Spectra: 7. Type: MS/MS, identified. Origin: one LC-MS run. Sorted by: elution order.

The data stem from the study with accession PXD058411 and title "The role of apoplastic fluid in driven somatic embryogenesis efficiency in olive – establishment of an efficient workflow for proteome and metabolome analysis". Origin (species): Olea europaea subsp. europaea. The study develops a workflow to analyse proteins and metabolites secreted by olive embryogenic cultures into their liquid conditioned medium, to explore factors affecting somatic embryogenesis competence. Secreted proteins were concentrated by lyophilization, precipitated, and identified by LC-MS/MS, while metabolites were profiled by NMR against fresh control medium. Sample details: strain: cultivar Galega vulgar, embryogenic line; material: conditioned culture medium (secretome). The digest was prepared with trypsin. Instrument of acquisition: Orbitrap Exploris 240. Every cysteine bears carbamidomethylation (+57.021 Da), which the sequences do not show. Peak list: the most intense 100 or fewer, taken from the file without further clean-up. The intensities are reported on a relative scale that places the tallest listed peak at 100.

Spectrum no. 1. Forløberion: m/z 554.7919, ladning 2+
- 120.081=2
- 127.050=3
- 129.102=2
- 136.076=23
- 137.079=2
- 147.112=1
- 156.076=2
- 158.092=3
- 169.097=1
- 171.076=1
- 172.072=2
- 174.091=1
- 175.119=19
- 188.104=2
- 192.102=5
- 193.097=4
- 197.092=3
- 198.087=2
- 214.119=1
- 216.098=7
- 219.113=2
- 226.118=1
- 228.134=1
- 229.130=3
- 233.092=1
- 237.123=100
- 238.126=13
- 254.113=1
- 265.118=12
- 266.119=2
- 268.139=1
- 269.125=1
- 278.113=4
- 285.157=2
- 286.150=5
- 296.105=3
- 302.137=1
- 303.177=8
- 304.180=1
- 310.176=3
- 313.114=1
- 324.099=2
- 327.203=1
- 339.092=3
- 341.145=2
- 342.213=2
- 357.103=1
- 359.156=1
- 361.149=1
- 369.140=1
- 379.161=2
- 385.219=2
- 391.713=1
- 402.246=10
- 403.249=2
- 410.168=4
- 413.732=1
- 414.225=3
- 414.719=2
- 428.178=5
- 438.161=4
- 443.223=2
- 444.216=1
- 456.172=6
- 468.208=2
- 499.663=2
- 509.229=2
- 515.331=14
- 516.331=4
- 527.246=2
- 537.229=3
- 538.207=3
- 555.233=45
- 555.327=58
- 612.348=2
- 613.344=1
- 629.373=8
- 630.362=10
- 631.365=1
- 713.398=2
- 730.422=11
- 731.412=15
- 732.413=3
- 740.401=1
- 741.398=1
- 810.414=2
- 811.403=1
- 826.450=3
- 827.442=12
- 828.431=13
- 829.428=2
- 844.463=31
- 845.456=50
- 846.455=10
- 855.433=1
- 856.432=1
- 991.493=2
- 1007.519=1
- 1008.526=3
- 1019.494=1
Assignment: TYNTNLVQR
ID confidence: confident
Also possible: none
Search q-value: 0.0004
Ion assignments:
136.076	Imm-Y
137.079	Imm-Y 13C
158.092	y1-NH3
175.119	y1
188.104	NT-CO internal
198.087	NT-H2O internal
216.098	NT internal
228.134	NL internal
237.123	a2
238.126	a2 13C
265.118	b2
266.119	b2 13C
278.113	YN internal
286.150	y2-NH3
303.177	y2
304.180	y2 13C
327.203	NLV internal
361.149	b3-H2O
379.161	b3
385.219	y3-NH3
402.246	y3
403.249	y3 13C
413.732	y7-H2O++
414.225	y7-NH3++
443.223	NTNL internal
515.331	y4
516.331	y4 13C
612.348	y5-NH3
629.373	y5
713.398	y6-NH3
730.422	y6
826.450	y7-H2O
827.442	y7-NH3
844.463	y7
1007.519	y8

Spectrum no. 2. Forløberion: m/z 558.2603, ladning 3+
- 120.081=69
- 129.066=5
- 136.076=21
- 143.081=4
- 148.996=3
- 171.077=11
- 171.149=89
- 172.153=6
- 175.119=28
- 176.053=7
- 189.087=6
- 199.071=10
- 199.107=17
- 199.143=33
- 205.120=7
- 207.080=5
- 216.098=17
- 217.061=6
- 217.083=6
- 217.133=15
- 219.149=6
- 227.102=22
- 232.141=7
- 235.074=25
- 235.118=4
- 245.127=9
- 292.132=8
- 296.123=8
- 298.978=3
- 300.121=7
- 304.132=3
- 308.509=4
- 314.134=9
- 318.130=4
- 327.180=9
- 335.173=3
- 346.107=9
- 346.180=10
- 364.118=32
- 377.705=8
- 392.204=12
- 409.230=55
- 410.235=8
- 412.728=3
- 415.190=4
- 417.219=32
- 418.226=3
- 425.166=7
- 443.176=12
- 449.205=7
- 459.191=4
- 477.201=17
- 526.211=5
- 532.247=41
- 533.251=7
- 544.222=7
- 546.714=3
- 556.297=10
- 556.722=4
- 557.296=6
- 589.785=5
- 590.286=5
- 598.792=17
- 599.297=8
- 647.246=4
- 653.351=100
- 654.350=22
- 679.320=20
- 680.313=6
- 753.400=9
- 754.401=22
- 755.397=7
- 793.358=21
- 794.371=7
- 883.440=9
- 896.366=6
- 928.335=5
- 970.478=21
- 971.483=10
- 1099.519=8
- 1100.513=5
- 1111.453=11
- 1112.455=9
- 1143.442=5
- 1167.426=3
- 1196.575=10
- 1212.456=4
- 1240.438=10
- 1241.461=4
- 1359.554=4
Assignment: M(+15.99)SEIPESETPFPHR
ID confidence: confident
Also possible: none
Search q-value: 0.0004
Ion assignments:
120.081	Imm-F
171.077	b2-CH4SO
175.119	y1
189.087	SE-CO internal
199.071	SE-H2O internal
199.107	TP internal
205.120	y3++
207.080	a2
217.061	b2-H2O
217.083	SE internal
217.133	PF-CO internal
227.102	PE internal
235.074	b2
235.118	PH internal
245.127	PF internal
296.123	PES-H2O internal
300.121	b3-CH4SO
314.134	PES internal
318.130	SET internal
327.180	y5++
346.107	b3-H2O
364.118	b3
377.705	y6++
392.204	y3-NH3
409.230	y3
410.235	y3 13C
443.176	PESE internal
449.205	a4
459.191	b4-H2O
477.201	b4
544.222	PESET internal
556.297	y4
557.296	y4 13C
589.785	y10-H2O++
590.286	y10-H2O++ 13C
598.792	y10++
599.297	y10++ 13C
653.351	y5
654.350	y5 13C
754.401	y6
883.440	y7
970.478	y8
971.483	y8 13C
1099.519	y9
1100.513	y9 13C
1196.575	y10

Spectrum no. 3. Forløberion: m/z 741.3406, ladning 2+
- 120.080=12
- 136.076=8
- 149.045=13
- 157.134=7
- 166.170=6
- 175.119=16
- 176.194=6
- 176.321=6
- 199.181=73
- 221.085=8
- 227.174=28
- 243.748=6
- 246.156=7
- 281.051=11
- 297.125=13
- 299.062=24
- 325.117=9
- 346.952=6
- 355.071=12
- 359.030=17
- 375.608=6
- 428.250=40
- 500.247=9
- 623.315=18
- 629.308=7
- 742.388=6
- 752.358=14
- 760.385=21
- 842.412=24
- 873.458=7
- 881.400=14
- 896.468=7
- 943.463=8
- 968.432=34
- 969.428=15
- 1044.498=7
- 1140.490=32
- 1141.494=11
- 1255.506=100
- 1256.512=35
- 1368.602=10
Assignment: LLDGDSEETEFAR
ID confidence: confident
Also possible: none
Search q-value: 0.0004
Ion assignments:
120.080	Imm-F
175.119	y1
199.181	a2
227.174	b2
246.156	y2
623.315	y5
752.358	y6
881.400	y7
968.432	y8
969.428	y8 13C
1140.490	y10
1141.494	y10 13C
1255.506	y11
1256.512	y11 13C
1368.602	y12

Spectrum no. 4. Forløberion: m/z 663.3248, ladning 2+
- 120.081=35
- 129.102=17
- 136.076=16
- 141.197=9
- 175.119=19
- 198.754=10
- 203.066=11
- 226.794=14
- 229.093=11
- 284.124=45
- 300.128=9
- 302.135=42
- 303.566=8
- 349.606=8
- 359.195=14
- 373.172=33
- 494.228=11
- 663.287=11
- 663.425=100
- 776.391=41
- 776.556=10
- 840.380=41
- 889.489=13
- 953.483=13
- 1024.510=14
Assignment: DSVAIGAFAAM(+15.99)EK
ID confidence: probable
Also possible: none
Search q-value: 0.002
Ion assignments:
120.081	Imm-F
129.102	y1-H2O
203.066	b2
284.124	b3-H2O
302.135	b3
359.195	y3-CH4SO
373.172	b4
494.228	y4
776.391	y8-CH4SO
953.483	y9
1024.510	y10

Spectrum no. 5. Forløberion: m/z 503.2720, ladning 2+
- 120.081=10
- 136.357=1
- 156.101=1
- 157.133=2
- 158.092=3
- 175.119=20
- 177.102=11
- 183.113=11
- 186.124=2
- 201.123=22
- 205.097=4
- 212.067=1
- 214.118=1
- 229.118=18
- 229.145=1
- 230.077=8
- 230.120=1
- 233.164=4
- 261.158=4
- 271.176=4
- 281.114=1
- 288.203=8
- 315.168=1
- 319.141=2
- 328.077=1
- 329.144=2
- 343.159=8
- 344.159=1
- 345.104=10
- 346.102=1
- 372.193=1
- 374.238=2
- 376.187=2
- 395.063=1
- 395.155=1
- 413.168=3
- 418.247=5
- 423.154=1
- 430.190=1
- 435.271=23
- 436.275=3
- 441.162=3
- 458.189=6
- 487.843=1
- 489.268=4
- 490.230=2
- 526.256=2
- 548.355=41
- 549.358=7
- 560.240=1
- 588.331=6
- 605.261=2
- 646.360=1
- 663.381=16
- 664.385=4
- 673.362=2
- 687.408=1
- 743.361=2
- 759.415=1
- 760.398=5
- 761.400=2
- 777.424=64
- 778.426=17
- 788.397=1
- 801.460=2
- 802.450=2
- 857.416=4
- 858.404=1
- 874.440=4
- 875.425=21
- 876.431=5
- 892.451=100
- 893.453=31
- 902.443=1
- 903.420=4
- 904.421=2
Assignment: IDNDLFIR
ID confidence: confident
Also possible: none
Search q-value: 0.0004
Ion assignments:
120.081	Imm-F
158.092	y1-NH3
175.119	y1
201.123	a2
229.118	b2
230.077	DN internal
230.120	b2 13C
233.164	LF-CO internal
261.158	LF internal
271.176	y2-NH3
288.203	y2
315.168	a3
343.159	b3
345.104	DND internal
376.187	DLF internal
418.247	y3-NH3
430.190	a4
435.271	y3
436.275	y3 13C
441.162	b4-NH3
458.189	b4
489.268	DLFI internal
490.230	NDLF internal
548.355	y4
549.358	y4 13C
646.360	y5-NH3
663.381	y5
664.385	y5 13C
759.415	y6-H2O
760.398	y6-NH3
761.400	y6-NH3 13C
777.424	y6
778.426	y6 13C
874.440	y7-H2O
875.425	y7-NH3
876.431	y7-NH3 13C
892.451	y7
893.453	y7 13C

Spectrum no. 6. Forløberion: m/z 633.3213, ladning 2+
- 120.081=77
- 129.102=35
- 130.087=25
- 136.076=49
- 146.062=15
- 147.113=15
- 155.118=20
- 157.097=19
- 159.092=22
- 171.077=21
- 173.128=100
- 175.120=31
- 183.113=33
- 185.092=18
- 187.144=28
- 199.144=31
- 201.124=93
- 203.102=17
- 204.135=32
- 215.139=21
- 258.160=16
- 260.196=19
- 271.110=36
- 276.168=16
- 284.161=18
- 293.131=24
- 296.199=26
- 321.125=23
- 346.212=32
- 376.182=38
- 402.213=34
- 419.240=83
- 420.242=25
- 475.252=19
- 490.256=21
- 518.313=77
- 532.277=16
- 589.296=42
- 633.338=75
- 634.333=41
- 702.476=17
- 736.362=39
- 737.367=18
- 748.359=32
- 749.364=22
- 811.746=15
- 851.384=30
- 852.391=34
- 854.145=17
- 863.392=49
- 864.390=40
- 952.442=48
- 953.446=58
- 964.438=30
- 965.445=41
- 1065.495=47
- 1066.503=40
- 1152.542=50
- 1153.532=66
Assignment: ISITDFGGVGDGK
ID confidence: confident
Also possible: none
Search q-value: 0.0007
Ion assignments:
120.081	Imm-F
129.102	y1-H2O
130.087	y1-NH3
147.113	y1
173.128	a2
183.113	b2-H2O
201.124	b2
204.135	y2
296.199	b3-H2O
376.182	y4
475.252	y5
532.277	y6
589.296	y7
736.362	y8
737.367	y8 13C
851.384	y9
952.442	y10
1152.542	y12

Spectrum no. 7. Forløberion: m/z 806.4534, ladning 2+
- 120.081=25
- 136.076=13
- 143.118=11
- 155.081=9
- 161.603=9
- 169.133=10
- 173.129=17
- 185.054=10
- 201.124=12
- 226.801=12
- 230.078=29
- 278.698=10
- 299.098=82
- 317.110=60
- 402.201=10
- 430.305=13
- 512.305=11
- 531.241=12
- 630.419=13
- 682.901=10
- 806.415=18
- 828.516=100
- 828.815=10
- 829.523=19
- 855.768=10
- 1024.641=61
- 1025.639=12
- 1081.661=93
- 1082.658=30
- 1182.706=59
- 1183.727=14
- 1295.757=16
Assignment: DNSLTGPVPTSLLGLK
ID confidence: confident
Also possible: none
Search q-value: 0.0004
Ion assignments:
155.081	GP internal
173.129	SL-CO internal
201.124	SL internal
230.078	b2
299.098	b3-H2O
317.110	b3
430.305	y4
512.305	PTSLL internal
531.241	b5
630.419	y6
828.516	y8
829.523	y8 13C
1024.641	y10
1025.639	y10 13C
1081.661	y11
1082.658	y11 13C
1182.706	y12